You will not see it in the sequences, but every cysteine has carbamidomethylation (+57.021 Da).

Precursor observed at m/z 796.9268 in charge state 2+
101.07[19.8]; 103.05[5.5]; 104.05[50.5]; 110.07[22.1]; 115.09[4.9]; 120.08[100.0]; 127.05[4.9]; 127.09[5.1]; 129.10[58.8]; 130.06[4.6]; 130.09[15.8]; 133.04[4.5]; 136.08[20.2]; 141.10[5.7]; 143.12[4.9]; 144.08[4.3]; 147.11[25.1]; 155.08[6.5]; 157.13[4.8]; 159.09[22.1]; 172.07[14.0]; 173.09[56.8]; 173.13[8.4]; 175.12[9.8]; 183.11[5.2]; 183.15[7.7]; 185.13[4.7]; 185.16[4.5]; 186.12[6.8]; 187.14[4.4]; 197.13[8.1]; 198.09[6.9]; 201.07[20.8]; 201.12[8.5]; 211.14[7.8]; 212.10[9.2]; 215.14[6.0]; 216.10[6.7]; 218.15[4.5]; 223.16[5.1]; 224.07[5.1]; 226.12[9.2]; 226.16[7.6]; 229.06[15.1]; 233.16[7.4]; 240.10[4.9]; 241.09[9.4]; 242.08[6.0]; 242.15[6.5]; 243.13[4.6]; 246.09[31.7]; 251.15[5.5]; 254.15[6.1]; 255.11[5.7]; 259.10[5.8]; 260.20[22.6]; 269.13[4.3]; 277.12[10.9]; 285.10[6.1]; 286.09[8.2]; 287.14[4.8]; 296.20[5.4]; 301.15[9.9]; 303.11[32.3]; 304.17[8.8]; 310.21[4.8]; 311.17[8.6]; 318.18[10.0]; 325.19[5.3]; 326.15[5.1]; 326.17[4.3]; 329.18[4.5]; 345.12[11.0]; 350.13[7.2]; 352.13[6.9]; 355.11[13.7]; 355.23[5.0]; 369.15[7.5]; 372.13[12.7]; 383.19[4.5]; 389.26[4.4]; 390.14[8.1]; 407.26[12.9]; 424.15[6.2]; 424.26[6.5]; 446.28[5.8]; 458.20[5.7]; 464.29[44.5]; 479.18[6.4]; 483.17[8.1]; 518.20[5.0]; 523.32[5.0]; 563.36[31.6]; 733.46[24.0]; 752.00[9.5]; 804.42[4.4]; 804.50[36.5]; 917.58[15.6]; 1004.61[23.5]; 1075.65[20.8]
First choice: MNGSQASIAGIVGFLK, 0.99
Mods: none
Formula: C70H117N19O21S
Matched intensity: 61%
Bond coverage: 13 of 15
Order not shown by the fragments: M1-N2, G10-I11
Fragment assignments: 101.07: imm Q; 104.05: imm M; 120.08: imm F; 129.10: y(1)-H2O; 130.09: y(1)-NH3; 144.08: int. NG-CO; 147.11: y(1); 157.13: int. IA-CO; 172.07: int. NG; 173.13: int. SI-CO; 183.11: int. SI-H2O; 185.13: int. IA; 198.09: int. SQ-H2O; 201.12: int. SI; 216.10: int. SQ; 229.06: b(2)-NH3; 241.09: int. NGS-H2O; 242.15: int. IAG; 246.09: b(2); 259.10: int. NGS; 260.20: y(2); 269.13: int. SQA-H2O; 285.10: b(3)-H2O; 286.09: b(3)-NH3; 287.14: int. SQA; 303.11: b(3); 304.17: int. VGF; 318.18: int. GFL; 329.18: int. SIAG; 355.23: int. IAGI; 372.13: b(4)-H2O; 389.26: y(3)-H2O; 390.14: b(4); 407.26: y(3); 446.28: y(4)-H2O; 464.29: y(4); 518.20: b(5); 563.36: y(5); 733.46: y(7); 804.50: y(8); 917.58: y(9); 1004.61: y(10); 1075.65: y(11)

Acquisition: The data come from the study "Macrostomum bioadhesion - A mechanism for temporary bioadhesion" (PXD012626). Species sampled: Macrostomum lignano. Enzyme: trypsin. Acquired on Q Exactive with HCD.